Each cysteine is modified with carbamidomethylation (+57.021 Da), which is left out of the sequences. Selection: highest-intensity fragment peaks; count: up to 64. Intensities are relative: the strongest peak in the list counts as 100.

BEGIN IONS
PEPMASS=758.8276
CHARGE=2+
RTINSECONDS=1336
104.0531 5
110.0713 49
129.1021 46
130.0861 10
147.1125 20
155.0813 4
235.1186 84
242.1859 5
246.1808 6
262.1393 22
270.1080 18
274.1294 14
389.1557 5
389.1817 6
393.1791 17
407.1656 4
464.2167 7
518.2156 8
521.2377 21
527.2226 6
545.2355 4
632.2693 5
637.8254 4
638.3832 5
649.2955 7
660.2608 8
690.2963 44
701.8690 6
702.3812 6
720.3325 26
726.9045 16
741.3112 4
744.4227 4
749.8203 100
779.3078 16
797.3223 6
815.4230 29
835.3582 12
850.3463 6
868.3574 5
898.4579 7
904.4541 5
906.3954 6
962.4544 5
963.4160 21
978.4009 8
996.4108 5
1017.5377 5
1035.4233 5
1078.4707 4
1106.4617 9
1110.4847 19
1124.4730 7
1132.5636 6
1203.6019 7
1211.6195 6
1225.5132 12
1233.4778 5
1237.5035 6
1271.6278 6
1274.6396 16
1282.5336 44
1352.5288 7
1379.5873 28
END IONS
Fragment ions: [(147.1125, "y1 +K"), (262.1393, "y2 +N(+0.98)"), (393.1791, "y3 +M"), (464.2167, "y4 +A"), (521.2377, "y5 +G"), (649.2955, "y6 +Q"), (720.3325, "y7 +A"), (835.3582, "y8 +D"), (906.3954, "y9 +A"), (963.4160, "y10 +G"), (1110.4847, "y11 +F"), (1225.5132, "y12 +D"), (1282.5336, "y13 +G"), (1379.5873, "y14 +P"), (690.2963, "y14++"), (235.1186, "b2 +HP"), (407.1656, "b4 +GD"), (797.3223, "b8"), (868.3574, "b9 +A"), (996.4108, "b10 +Q"), (527.2226, "b11++ +G"), (1124.4730, "b12 +A"), (129.1021, "y1-H2O"), (130.0861, "y1-NH3"), (632.2693, "y6-NH3"), (274.1294, "b3-H2O"), (389.1557, "b4-H2O"), (779.3078, "b8-H2O"), (850.3463, "b9-H2O"), (978.4009, "b10-H2O"), (1035.4233, "b11-H2O"), (518.2156, "b11-H2O++"), (1106.4617, "b12-H2O"), (1237.5035, "b13-H2O"), (1352.5288, "b14-H2O"), (749.8203, "precursor-H2O++"), (155.0813, "internal PG"), (270.1080, "internal PGD"), (545.2355, "internal PGDFGA"), (104.0531, "immonium M"), (110.0713, "immonium H")]
Sequence: HPGDFGADAQGAMN(+0.98)K, confident
Modifications: deamidation on N14
Calculated mass: 1515.6412 Da
Explained intensity: 82%
Bond coverage: 14 of 14
Protein: Myoglobin (MB, P02144)
Precursor neutral mass: 1515.641 Da
Residues the ladder does not order: none

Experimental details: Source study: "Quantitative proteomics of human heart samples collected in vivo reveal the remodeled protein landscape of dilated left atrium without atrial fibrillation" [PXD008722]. The specimen is from Homo sapiens. Peptides were produced with trypsin as the protease. The fragmentation method was HCD, and the measurements were made on Q Exactive.